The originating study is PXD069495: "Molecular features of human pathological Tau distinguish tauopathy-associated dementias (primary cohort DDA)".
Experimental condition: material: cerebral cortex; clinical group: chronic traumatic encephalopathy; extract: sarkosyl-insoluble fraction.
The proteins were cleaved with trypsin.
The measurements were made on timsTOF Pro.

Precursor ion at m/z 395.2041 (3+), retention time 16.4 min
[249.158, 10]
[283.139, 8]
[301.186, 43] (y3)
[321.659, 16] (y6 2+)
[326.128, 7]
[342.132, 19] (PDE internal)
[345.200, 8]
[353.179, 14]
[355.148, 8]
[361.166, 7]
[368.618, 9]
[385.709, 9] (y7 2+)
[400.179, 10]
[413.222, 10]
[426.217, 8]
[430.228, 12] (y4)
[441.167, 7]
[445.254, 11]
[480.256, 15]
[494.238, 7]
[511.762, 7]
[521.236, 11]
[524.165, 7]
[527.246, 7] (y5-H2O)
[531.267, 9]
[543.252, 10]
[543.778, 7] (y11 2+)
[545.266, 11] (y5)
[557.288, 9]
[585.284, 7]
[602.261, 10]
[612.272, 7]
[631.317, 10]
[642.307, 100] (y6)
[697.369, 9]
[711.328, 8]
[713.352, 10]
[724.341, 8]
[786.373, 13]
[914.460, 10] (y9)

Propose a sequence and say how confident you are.
PATGSKPDEPGK
Confidence: high, 99%
Alternatives: n/a

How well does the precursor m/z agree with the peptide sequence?
The theoretical value, m/z 395.2033, yields a relative error of +2.0 ppm.